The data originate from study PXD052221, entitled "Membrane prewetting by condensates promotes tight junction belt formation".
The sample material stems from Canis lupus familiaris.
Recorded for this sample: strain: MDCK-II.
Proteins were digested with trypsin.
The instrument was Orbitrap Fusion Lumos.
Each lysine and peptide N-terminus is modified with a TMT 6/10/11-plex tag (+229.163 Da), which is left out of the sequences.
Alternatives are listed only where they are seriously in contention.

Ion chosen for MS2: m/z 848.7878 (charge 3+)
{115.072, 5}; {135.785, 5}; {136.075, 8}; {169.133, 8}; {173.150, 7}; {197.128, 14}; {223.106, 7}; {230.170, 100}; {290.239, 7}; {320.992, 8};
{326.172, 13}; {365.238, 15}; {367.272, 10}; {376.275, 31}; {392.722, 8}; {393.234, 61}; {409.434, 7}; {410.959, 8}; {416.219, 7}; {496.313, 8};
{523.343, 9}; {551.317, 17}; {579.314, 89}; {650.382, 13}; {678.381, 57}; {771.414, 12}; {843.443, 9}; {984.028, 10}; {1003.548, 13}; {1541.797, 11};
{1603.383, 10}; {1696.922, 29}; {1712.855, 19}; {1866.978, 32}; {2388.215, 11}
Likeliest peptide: YWVPVEYEEEEEKK - near certain, 99%
Mods: only the fixed ones; Chemical formula: C110[13C]12H181N20[15N]3O35; Error: +0.5 ppm; Cleavages seen: 7 of 13; Source protein: Protein flightless-1 homolog (FLII, A0A8C0LY67); Taxon: Canis lupus
Fragment matches:
  376.275 y(1)
  367.272 y(2) 2+
  496.313 y(4) 2+
  1541.797 y(8)
  771.414 y(8) 2+
  1866.978 y(11)
  393.234 b(1)
  579.314 b(2)
  678.381 b(3)
  1003.548 b(6)
  365.238 a(1)
  551.317 a(2)
  650.382 a(3)
  169.133 int VP-CO
  197.128 int VP
  326.172 int PVE
  136.075 imm Y
  230.170 whole tag